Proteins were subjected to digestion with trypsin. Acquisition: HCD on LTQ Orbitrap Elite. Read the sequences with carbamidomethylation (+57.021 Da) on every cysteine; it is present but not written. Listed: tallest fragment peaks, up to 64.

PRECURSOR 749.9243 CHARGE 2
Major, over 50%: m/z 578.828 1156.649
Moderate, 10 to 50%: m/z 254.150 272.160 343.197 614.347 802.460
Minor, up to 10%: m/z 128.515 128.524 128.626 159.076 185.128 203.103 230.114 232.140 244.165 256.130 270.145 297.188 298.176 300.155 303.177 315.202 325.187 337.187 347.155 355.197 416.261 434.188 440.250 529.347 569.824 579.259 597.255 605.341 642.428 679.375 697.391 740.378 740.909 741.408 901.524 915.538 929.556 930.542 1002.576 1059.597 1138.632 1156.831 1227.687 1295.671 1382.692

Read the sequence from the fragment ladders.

Precursor at m/z 749.9243 and 2+, hence neutral mass 1497.834 Da.

From the C-terminus, the y series, with water plus one proton (19.018) as its origin:
y2 232.140: +213.122 = a gap (could be G + R, or N + V, in either order)
y3 303.177: +71.037 = A
y4 416.261: +113.084 = L/I
y5 529.347: +113.086 = L/I
y6 642.428: +113.081 = L/I
y7 802.460: +160.032 = C(+57.02)
y8 901.524: +99.064 = V
y9 1002.576: +101.052 = T
y10 1059.597: +57.021 = G
y11 1156.649: +97.052 = P
y12 1227.687: +71.038 = A
Remaining mass between the last y ion and MH+: 271.15 = an unresolved gap

b ladder as read from the N-terminus, with a proton (1.007) as the base:
b2 159.076: +158.069 = a gap (could be A + S, or G + T, in either order)
b3 272.160: +113.084 = L/I
b4 343.197: +71.037 = A
b5 440.250: +97.053 = P
b? 697.391: +257.141 = a gap (could be E + K, or R + T, in either order)

Reading, N- to C-terminus: [158.069 Da]LAPGTVCLLLA[213.122 Da] (unresolved stretches are given as masses). Each L may be isoleucine.

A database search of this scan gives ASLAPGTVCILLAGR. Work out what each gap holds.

158.069 = AS (calculated 158.069)
213.122 = GR (calculated 213.123)
Whole peptide: calculated 1497.834 Da, measured 1497.834.

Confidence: 0.99
Matched peaks: 159.076 b2, 185.128 internal-LA, 232.140 y2, 244.165 a3, 254.150 b3-H2O, 256.130 internal-PGT, 272.160 b3, 303.177 y3, 315.202 a4, 325.187 b4-H2O, 343.197 b4, 355.197 internal-PGTV, 416.261 y4, 440.250 b5, 529.347 y5, 569.824 y11-H2O++, 578.828 y11++, 605.341 y12-H2O++, 614.347 y12++, 642.428 y6, 679.375 b8-H2O, 697.391 b8, 741.408 prec-NH3++, 802.460 y7, 901.524 y8, 1002.576 y9, 1059.597 y10, 1138.632 y11-H2O, 1156.649 y11, 1227.687 y12